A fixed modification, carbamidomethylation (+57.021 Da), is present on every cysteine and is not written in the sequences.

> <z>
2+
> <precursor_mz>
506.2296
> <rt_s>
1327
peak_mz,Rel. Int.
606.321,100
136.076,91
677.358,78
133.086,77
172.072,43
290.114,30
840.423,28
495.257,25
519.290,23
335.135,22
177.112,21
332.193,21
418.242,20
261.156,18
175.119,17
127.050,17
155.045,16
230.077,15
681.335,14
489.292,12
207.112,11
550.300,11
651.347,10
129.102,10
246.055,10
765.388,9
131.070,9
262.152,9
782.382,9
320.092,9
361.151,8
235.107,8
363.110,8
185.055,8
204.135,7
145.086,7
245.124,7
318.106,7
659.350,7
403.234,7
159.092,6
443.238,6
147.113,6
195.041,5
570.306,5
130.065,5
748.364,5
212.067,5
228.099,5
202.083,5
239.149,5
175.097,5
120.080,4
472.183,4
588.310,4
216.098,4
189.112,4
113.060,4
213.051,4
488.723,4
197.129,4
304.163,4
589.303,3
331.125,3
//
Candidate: DNTWYAGGK
Match confidence: 99%
Alternatives: n/a
Elemental formula: C45H62N12O15
Precursor mass error: -1.1 ppm
Order taken from the database: D1-N2
Peak identities:
y1: 147.113
y2: 204.135
y3: 261.156
y4: 332.193
y5: 495.257
y6: 681.335
y7: 782.382
b2: 230.077
b3: 331.125
y1-H2O: 129.102
b2-H2O: 212.067
b2-NH3: 213.051
a2: 202.083
imm(Y): 136.076
imm(W): 159.092
Probable co-eluting peptide: GNYASTGVSR (2+, m/z 506.25): b2 172.072, y1 175.119, y2 262.152, b3 335.135, y4 418.242, y5 519.290, y6 606.321, y7 677.358, y8 840.423

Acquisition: Digestion: trypsin. Instrument used: Orbitrap Exploris 240. Fragmentation used: HCD.